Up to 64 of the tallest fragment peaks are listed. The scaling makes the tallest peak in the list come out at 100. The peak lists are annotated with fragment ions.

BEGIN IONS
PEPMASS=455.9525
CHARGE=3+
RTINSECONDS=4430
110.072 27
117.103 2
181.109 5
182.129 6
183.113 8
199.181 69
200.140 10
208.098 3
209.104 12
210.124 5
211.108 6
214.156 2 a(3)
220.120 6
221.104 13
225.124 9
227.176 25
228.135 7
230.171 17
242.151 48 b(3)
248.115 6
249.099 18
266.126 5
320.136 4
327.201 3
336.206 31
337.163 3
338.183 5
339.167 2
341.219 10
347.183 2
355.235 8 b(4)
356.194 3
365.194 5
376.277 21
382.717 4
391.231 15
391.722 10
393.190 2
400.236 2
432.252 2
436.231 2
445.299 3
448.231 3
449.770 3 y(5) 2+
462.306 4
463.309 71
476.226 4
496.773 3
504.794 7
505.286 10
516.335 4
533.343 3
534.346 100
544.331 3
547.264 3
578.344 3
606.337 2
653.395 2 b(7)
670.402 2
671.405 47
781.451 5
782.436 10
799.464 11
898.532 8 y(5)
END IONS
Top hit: VAAILQGVYK(+304.21)
Match confidence: 40%

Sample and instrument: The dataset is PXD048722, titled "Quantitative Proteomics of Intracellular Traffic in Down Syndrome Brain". Origin (species): Mus musculus. The sample: strain: Ts65Dn x B6C3F1 offspring; material: cerebral cortex synaptic fraction; extract: Triton-insoluble synaptic fraction. Proteins were cut into peptides with trypsin. Analysis was carried out on Orbitrap Fusion.